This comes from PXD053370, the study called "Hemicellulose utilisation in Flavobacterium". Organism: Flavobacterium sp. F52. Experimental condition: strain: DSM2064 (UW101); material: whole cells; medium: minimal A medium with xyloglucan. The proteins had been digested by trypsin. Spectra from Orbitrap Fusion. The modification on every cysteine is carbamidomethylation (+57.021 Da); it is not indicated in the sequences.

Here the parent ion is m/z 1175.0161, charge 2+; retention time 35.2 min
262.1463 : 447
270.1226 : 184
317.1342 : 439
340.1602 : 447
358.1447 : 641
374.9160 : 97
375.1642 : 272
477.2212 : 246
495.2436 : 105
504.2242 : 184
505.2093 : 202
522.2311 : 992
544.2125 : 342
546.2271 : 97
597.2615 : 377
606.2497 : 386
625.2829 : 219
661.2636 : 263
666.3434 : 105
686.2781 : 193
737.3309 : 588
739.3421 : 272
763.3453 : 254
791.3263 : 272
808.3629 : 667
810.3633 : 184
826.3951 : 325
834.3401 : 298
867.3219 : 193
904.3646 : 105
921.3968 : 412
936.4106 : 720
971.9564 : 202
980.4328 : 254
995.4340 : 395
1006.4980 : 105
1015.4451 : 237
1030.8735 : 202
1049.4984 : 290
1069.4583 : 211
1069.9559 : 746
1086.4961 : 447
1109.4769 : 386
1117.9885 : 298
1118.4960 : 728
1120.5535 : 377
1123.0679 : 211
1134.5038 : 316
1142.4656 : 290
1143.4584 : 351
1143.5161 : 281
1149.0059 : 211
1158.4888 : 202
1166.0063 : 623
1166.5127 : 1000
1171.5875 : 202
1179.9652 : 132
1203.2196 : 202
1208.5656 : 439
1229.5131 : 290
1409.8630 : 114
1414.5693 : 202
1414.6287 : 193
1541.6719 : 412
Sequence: NPYFTNAQIASM(ox)GSGTNWMDK
Reliability: 0.95
Precursor mass error: -1.1 ppm
Cleavages seen: 11 of 20
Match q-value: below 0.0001
Stretches of unproven order: T5-N6, G13-K21
Peak assignments: y9 = 995.4340; y10 = 1142.4656; y11 = 1229.5131; y14 = 1541.6719; y19^2+ = 1069.4583; y20^2+ = 1117.9885; b3 = 375.1642; b4 = 522.2311; b6 = 737.3309; b7 = 808.3629; b8 = 936.4106; b9 = 1049.4984; b10 = 1120.5535; y7-NH3 = 834.3401; y20-NH3^2+ = 1109.4769; b3-NH3 = 358.1447; b4-H2O = 504.2242; b4-NH3 = 505.2093; b5-NH3 = 606.2497; b7-NH3 = 791.3263; parent-H2O^2+ = 1166.0063; parent-NH3^2+ = 1166.5127; y20^2+ M+1 = 1118.4960